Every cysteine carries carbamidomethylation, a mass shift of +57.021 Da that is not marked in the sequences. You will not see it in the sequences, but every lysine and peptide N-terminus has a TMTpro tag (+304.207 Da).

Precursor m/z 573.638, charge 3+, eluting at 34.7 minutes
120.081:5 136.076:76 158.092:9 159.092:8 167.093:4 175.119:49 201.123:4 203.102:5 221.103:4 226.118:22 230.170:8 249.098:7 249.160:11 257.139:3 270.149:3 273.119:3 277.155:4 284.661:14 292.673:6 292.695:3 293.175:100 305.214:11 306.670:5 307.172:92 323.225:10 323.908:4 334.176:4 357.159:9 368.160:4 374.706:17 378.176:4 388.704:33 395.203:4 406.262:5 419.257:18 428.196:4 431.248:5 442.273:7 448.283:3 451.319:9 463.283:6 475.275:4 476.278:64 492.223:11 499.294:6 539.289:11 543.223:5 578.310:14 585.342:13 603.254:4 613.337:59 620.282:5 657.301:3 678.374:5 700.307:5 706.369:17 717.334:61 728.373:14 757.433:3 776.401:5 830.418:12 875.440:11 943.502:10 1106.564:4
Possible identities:
1. NGHYIIPQMADR [high, 99%]
Modifications: only the fixed ones; Formula: C69[13C]7H120N20[15N]2O21S; Matched intensity: 63%; Cleavages seen: 9 of 11; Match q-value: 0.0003; Organism: Rattus norvegicus
Peak identities: y1 = 175.119, y4 = 492.223, y5 = 620.282, y6 = 717.334, y7 = 830.418, y8 = 943.502, y9 = 1106.564, b1 = 419.257, b2 = 476.278, b3 = 613.337, b3^2 = 307.172, b4 = 776.401, b4^2 = 388.704, y1-17 = 158.092, y2-17 = 273.119, y5-17 = 603.254, y6-17 = 700.307, a2 = 448.283, a3 = 585.342, int(PQ) = 226.118, int(YI-28) = 249.160, int(YI) = 277.155, int(PQM) = 357.159, int(PQMA) = 428.196, int(PQMAD) = 543.223, imm Y = 136.076, tag ion = 305.214

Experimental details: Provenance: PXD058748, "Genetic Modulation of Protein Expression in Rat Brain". Sample organism: Rattus norvegicus. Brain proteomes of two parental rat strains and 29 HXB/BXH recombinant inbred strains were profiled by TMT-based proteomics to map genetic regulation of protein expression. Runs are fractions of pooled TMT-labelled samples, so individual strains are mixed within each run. Sample conditions: material: whole brain. Proteolysis was carried out with trypsin. Acquisition: HCD on Orbitrap Fusion.